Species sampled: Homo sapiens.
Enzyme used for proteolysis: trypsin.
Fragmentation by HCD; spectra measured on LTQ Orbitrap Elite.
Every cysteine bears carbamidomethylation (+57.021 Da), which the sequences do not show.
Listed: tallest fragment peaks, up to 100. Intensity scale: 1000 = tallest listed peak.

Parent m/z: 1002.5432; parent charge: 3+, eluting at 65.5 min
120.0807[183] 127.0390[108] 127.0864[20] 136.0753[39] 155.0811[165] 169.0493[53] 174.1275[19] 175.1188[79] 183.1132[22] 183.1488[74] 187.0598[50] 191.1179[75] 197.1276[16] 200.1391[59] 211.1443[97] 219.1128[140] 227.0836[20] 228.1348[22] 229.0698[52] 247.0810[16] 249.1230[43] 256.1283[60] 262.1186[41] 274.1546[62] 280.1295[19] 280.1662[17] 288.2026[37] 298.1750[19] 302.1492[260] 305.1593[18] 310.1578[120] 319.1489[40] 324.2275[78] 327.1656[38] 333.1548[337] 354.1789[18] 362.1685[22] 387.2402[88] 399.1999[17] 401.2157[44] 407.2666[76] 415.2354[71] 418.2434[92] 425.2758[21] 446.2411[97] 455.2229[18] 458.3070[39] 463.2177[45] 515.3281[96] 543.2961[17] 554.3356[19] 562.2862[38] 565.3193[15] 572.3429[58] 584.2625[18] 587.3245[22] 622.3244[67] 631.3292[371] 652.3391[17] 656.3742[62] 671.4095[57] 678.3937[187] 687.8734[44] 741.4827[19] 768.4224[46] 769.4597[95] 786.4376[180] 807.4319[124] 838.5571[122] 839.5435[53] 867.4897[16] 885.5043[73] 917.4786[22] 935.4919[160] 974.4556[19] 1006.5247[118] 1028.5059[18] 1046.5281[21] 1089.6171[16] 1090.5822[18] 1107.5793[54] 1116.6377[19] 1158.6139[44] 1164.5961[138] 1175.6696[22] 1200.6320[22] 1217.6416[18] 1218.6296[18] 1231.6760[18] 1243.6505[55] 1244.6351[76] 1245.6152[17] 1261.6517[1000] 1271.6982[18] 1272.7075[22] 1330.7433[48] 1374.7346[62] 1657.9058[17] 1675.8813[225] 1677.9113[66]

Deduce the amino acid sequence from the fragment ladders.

In neutral form, the 3+ precursor at m/z 1002.5432 has a mass of 3004.608 Da.

y ions in order from the C-terminus, measured from water plus a proton (19.018):
y1 175.1188: +156.1010 = R
y2 288.2026: +113.0838 = L/I
y4 458.3070: +170.1044 = a gap consistent with A + V, or G + L/I
y5 515.3281: +57.0211 = G
y6 678.3937: +163.0656 = Y
y7 807.4319: +129.0382 = E
y8 935.4919: +128.0600 = Q
y9 1006.5247: +71.0328 = A
y10 1107.5793: +101.0546 = T
y11 1164.5961: +57.0168 = G
y12 1261.6517: +97.0556 = P
y13 1374.7346: +113.0829 = L/I
y? 1675.8813: +301.1467 = unidentified residues
How far from the last y ion to MH+? 1329.73 = unidentified residues

b series | from N-terminus | start H+ (1.007):
b2 219.1128: +218.1055 = a gap consistent with A + F
b3 333.1548: +114.0420 = N
b4 446.2411: +113.0863 = L/I
b5 543.2961: +97.0550 = P
b6 656.3742: +113.0781 = L/I
b7 769.4597: +113.0855 = L/I
b? 1116.6377: +347.1780 = unidentified residues
b? 1231.6760: +115.0383 = D
b? 1330.7433: +99.0673 = V

Putting the steps together: <gap 218.1055>NLPLL<gap 347.1780>DV<gap 301.1467>LPGTAQEYG<gap 170.1044>LR. This is not a full sequence. L = Leu or Ile.

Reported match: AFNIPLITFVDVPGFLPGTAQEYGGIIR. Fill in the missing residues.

AF weighs 218.106, for the gap of 218.1055.
TFV weighs 347.185, for the gap of 347.1780.
PGF weighs 301.143, for the gap of 301.1467.
GI weighs 170.106, for the gap of 170.1044.
Peptide mass: 3004.606 Da (calculated).

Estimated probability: 99%
Annotation: 120.0807 is imm(F), 127.0864 is internal PG-CO, 136.0753 is imm(Y), 155.0811 is internal PG, 175.1188 is y1, 183.1488 is internal IP-CO, 191.1179 is a2, 197.1276 is internal VP, 200.1391 is internal NI-CO, 211.1443 is internal IP, 219.1128 is b2, 228.1348 is internal NI, 249.1230 is internal TF, 256.1283 is internal PGT, 262.1186 is internal FN, 288.2026 is y2, 302.1492 is internal PGF, 305.1593 is a3, 324.2275 is internal IPL, 327.1656 is internal PGTA, 333.1548 is b3, 362.1685 is internal FVD, 401.2157 is internal VPGF, 415.2354 is internal PGFL, 418.2434 is a4, 425.2758 is internal PLIT, 446.2411 is b4, 455.2229 is internal PGTAQ, 458.3070 is y4, 463.2177 is internal TFVD, 515.3281 is y5, 543.2961 is b5, 572.3429 is internal PLITF, 584.2625 is internal PGTAQE, 622.3244 is y12-H2O++, 631.3292 is y12++, 656.3742 is b6, 671.4095 is internal PLITFV, 678.3937 is y6, 687.8734 is y13++, 769.4597 is b7, 807.4319 is y7, 917.4786 is y8-H2O, 935.4919 is y8, 1006.5247 is y9, 1107.5793 is y10, 1116.6377 is b10, 1164.5961 is y11, 1231.6760 is b11, 1243.6505 is y12-H2O, 1244.6351 is y12-NH3, 1261.6517 is y12, 1271.6982 is y24-H2O++, 1330.7433 is b12, 1374.7346 is y13, 1675.8813 is y16